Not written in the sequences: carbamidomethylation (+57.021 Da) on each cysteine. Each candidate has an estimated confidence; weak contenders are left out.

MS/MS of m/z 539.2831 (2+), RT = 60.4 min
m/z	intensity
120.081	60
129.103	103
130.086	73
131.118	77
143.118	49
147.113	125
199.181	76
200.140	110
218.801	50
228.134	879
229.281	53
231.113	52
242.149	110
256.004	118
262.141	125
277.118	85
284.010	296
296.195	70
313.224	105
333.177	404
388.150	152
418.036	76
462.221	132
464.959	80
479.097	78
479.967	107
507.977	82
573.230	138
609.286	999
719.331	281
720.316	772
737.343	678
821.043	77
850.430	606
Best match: GGLLQFEADK 0.99
PTMs: none
Chemical formula: C48H76N12O16
Monoisotopic mass: 1076.5502 Da
Bond coverage: 7 of 9
Protein match: Tumor necrosis factor receptor superfamily member 27 (EDA2R, Q9HAV5)
Location: 173-182
Neutral mass: 1076.552 Da
Order not shown by the fragments: G1-L3
Fragment ions: 609.286 = y5, 228.134 = b3, 720.316 = y6-NH3, 737.343 = y6, 850.430 = y7, 333.177 = y3, 719.331 = y6-H2O, 462.221 = y4, 262.141 = y2, 147.113 = y1, 200.140 = a3, 242.149 = internal LQ, 129.103 = y1-H2O, 277.118 = internal FE, 130.086 = y1-NH3, 120.081 = Imm-F

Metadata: Sample from Homo sapiens. Proteins were cut into peptides with trypsin. Ions fragmented via HCD.